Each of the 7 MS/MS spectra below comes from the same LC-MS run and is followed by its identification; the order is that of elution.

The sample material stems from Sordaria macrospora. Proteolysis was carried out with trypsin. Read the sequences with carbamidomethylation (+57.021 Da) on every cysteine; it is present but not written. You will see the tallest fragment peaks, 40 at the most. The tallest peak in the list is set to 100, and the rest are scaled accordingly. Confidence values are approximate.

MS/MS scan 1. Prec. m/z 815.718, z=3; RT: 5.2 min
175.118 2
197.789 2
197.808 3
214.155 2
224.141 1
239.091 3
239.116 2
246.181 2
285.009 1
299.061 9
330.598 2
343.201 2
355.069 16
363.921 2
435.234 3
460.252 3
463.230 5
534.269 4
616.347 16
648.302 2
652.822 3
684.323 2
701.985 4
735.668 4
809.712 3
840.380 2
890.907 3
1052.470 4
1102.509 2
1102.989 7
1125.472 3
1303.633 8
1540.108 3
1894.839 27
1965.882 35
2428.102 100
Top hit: QLTHANTSSSDAGTANASDRPSTR
Conf.: 90%
Lower-ranked matches: nothing close
Intensity explained: 42%
Backbone bonds with an ion: 10 of 23
Taxon: Sordaria macrospora
Matched peaks:
175.118 2 y(1)
197.789 2 ?
197.808 3 ?
214.155 2 a(2)
224.141 1 b(2)-H2O
239.091 3 ?
239.116 2 ?
246.181 2 ?
285.009 1 ?
299.061 9 ?
330.598 2 ?
343.201 2 b(3)
355.069 16 ?
363.921 2 ?
435.234 3 ?
460.252 3 y(4)
463.230 5 b(4)-NH3
534.269 4 b(5)-NH3
616.347 16 y(5)
648.302 2 b(6)-NH3
652.822 3 ?
684.323 2 ?
701.985 4 ?
735.668 4 ?
809.712 3 prec-H2O³⁺
840.380 2 y(17)²⁺
890.907 3 y(18)²⁺
1052.470 4 ?
1102.509 2 y(22)²⁺
1102.989 7 ?
1125.472 3 b(11)-NH3
1303.633 8 y(13)
1540.108 3 ?
1894.839 27 y(19)
1965.882 35 y(20)
2428.102 100 ?

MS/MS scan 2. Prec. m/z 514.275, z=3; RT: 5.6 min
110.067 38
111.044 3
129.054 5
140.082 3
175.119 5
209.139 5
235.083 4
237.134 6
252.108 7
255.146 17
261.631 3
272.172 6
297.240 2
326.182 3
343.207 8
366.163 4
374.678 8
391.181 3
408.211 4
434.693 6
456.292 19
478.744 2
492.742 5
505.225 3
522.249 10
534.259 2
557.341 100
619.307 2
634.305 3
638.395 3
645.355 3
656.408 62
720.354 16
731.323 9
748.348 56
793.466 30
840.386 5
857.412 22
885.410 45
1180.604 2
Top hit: NHRNPEHVTLAPR
Conf.: 99%
Lower-ranked matches: nothing close
Intensity explained: 89%
Backbone bonds with an ion: 11 of 12
Taxon: Sordaria macrospora
Matched peaks:
110.067 38 ?
111.044 3 ?
129.054 5 ?
140.082 3 ?
175.119 5 y(1)
209.139 5 HV-CO internal
235.083 4 b(2)-NH3
237.134 6 HV internal
252.108 7 b(2)
255.146 17 y(2)-NH3
261.631 3 b(4)²⁺
272.172 6 y(2)
297.240 2 ?
326.182 3 y(3)-NH3
343.207 8 y(3)
366.163 4 b(6)-NH3²⁺
374.678 8 b(6)²⁺
391.181 3 b(3)-NH3
408.211 4 b(3)
434.693 6 b(7)-NH3²⁺
456.292 19 y(4)
478.744 2 ?
492.742 5 b(8)²⁺
505.225 3 b(4)-NH3
522.249 10 b(4)
534.259 2 b(9)-H2O²⁺
557.341 100 y(5)
619.307 2 b(5)
634.305 3 ?
638.395 3 y(6)-H2O
645.355 3 y(11)²⁺
656.408 62 y(6)
720.354 16 a(6)
731.323 9 b(6)-NH3
748.348 56 b(6)
793.466 30 y(7)
840.386 5 ?
857.412 22 a(7)
885.410 45 b(7)
1180.604 2 b(10)-H2O

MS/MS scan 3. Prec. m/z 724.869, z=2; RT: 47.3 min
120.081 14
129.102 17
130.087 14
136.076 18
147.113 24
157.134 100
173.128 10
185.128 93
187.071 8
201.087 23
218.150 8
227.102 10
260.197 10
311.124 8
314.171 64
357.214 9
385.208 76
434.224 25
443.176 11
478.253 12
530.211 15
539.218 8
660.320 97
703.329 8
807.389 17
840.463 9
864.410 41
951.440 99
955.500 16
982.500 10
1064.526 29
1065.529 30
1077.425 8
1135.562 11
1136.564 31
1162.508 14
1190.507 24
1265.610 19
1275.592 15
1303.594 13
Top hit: AIEAISGFPESEAK
Conf.: 99%
Lower-ranked matches: nothing close
Intensity explained: 76%
Backbone bonds with an ion: 10 of 13
Taxon: Sordaria macrospora
Matched peaks:
120.081 14 Imm-F
129.102 17 y(1)-H2O
130.087 14 y(1)-NH3
136.076 18 ?
147.113 24 y(1)
157.134 100 a(2)
173.128 10 ?
185.128 93 b(2)
187.071 8 ?
201.087 23 EA internal
218.150 8 y(2)
227.102 10 PE internal
260.197 10 ?
311.124 8 ?
314.171 64 b(3)
357.214 9 a(4)
385.208 76 b(4)
434.224 25 y(4)
443.176 11 PESE internal
478.253 12 ?
530.211 15 ?
539.218 8 ?
660.320 97 y(6)
703.329 8 ?
807.389 17 y(7)
840.463 9 ?
864.410 41 y(8)
951.440 99 y(9)
955.500 16 ?
982.500 10 ?
1064.526 29 y(10)
1065.529 30 y(10)+i
1077.425 8 ?
1135.562 11 y(11)
1136.564 31 ?
1162.508 14 ?
1190.507 24 ?
1265.610 19 ?
1275.592 15 ?
1303.594 13 ?

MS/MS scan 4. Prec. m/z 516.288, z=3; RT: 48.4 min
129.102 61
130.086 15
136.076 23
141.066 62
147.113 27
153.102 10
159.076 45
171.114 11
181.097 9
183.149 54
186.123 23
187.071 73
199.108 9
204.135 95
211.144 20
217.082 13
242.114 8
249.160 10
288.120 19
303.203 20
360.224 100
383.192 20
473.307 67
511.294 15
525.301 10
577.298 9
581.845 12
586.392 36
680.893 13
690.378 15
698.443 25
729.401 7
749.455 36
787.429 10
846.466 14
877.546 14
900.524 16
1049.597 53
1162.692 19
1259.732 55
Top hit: ADTPLGDKYLIGVGK
Conf.: 99%
Lower-ranked matches: nothing close
Intensity explained: 83%
Backbone bonds with an ion: 12 of 14
Taxon: Sordaria macrospora
Matched peaks:
129.102 61 y(1)-H2O
130.086 15 y(1)-NH3
136.076 23 Imm-Y
141.066 62 ?
147.113 27 y(1)
153.102 10 ?
159.076 45 a(2)
171.114 11 LG internal
181.097 9 TP-H2O internal
183.149 54 PL-CO internal
186.123 23 y(2)-H2O
187.071 73 b(2)
199.108 9 TP internal
204.135 95 y(2)
211.144 20 PL internal
217.082 13 DT internal
242.114 8 ?
249.160 10 ?
288.120 19 b(3)
303.203 20 y(3)
360.224 100 y(4)
383.192 20 PLGD internal
473.307 67 y(5)
511.294 15 ?
525.301 10 y(10)²⁺
577.298 9 ?
581.845 12 y(11)²⁺
586.392 36 y(6)
680.893 13 y(13)²⁺
690.378 15 ?
698.443 25 ?
729.401 7 y(14)-H2O²⁺
749.455 36 y(7)
787.429 10 ?
846.466 14 ?
877.546 14 y(8)
900.524 16 ?
1049.597 53 y(10)
1162.692 19 y(11)
1259.732 55 y(12)

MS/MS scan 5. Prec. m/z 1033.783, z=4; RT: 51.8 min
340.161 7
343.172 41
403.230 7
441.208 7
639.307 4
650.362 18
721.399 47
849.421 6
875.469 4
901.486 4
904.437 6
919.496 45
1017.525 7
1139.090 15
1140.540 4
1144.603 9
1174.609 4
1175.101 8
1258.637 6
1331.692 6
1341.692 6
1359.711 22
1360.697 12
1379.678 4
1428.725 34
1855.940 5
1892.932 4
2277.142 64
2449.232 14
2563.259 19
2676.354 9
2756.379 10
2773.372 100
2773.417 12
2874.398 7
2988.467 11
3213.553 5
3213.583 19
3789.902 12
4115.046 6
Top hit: RADPPIAPTPQNTPLNTAPISSHAQQPGVASIKEEDLDR
Conf.: 90%
Lower-ranked matches: nothing close
Intensity explained: 77%
Backbone bonds with an ion: 18 of 38
Taxon: Sordaria macrospora
Matched peaks:
340.161 7 PQN internal
343.172 41 b(3)
403.230 7 y(3)
441.208 7 TPQN internal
639.307 4 PTPQNT internal
650.362 18 b(6)
721.399 47 b(7)
849.421 6 ?
875.469 4 ?
901.486 4 b(9)-H2O
904.437 6 y(7)
919.496 45 b(9)
1017.525 7 y(8)
1139.090 15 y(21)²⁺
1140.540 4 ?
1144.603 9 b(11)
1174.609 4 y(22)²⁺
1175.101 8 y(22)²⁺+i
1258.637 6 b(12)
1331.692 6 y(12)
1341.692 6 b(13)-H2O
1359.711 22 b(13)
1360.697 12 ?
1379.678 4 ?
1428.725 34 y(13)
1855.940 5 b(18)
1892.932 4 y(17)
2277.142 64 y(21)
2449.232 14 y(23)
2563.259 19 y(24)
2676.354 9 y(25)
2756.379 10 y(26)-NH3
2773.372 100 ?
2773.417 12 y(26)
2874.398 7 ?
2988.467 11 y(28)
3213.553 5 ?
3213.583 19 y(30)
3789.902 12 y(36)
4115.046 6 ?

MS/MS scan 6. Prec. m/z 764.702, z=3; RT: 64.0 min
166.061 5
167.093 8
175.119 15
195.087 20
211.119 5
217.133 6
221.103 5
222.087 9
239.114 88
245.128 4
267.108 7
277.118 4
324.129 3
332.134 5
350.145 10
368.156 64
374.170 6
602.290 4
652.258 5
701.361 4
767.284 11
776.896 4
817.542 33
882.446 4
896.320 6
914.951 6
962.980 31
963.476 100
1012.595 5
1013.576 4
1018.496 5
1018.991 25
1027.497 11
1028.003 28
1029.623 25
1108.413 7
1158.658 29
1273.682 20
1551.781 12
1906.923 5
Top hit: THEPFEYDDEPDLLFIRR
Conf.: 90%
Lower-ranked matches: nothing close
Intensity explained: 67%
Backbone bonds with an ion: 8 of 17
Taxon: Sordaria macrospora
Matched peaks:
166.061 5 ?
167.093 8 ?
175.119 15 y(1)
195.087 20 ?
211.119 5 a(2)
217.133 6 PF-CO internal
221.103 5 b(2)-H2O
222.087 9 ?
239.114 88 b(2)
245.128 4 PF internal
267.108 7 HE internal
277.118 4 FE internal
324.129 3 ?
332.134 5 ?
350.145 10 b(3)-H2O
368.156 64 b(3)
374.170 6 EPF internal
602.290 4 ?
652.258 5 PFEYD internal
701.361 4 ?
767.284 11 PFEYDD internal
776.896 4 ?
817.542 33 y(6)
882.446 4 ?
896.320 6 ?
914.951 6 ?
962.980 31 y(15)²⁺
963.476 100 ?
1012.595 5 y(8)-NH3
1013.576 4 ?
1018.496 5 y(16)-H2O²⁺
1018.991 25 y(16)-NH3²⁺
1027.497 11 y(16)²⁺
1028.003 28 ?
1029.623 25 y(8)
1108.413 7 ?
1158.658 29 y(9)
1273.682 20 y(10)
1551.781 12 y(12)
1906.923 5 y(15)-H2O

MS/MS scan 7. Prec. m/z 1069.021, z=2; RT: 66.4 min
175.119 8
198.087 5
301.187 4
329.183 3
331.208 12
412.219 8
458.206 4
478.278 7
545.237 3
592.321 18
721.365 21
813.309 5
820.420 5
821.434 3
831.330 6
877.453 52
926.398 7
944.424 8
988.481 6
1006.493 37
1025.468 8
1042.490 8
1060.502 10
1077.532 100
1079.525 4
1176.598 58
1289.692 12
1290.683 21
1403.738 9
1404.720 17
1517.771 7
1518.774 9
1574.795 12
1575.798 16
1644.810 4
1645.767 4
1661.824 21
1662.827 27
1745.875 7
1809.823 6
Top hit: GTGLM[+15.9949]SGNNLVAEGVENFGVR
Conf.: 99%
Lower-ranked matches: nothing close
Intensity explained: 85%
Backbone bonds with an ion: 15 of 20
Taxon: Sordaria macrospora
Matched peaks:
175.119 8 y(1)
198.087 5 b(3)-H2O
301.187 4 a(4)
329.183 3 b(4)
331.208 12 y(3)
412.219 8 b(5)-CH4SO
458.206 4 b(5)-H2O
478.278 7 y(4)
545.237 3 b(6)-H2O
592.321 18 y(5)
721.365 21 y(6)
813.309 5 ?
820.420 5 ?
821.434 3 ?
831.330 6 b(9)-NH3
877.453 52 y(8)
926.398 7 ?
944.424 8 b(10)-NH3
988.481 6 y(9)-H2O
1006.493 37 y(9)
1025.468 8 ?
1042.490 8 b(11)-H2O
1060.502 10 b(11)
1077.532 100 y(10)
1079.525 4 ?
1176.598 58 y(11)
1289.692 12 y(12)
1290.683 21 ?
1403.738 9 y(13)
1404.720 17 ?
1517.771 7 y(14)
1518.774 9 y(14)+i
1574.795 12 y(15)
1575.798 16 y(15)+i
1644.810 4 y(16)-NH3
1645.767 4 ?
1661.824 21 y(16)
1662.827 27 y(16)+i
1745.875 7 ?
1809.823 6 ?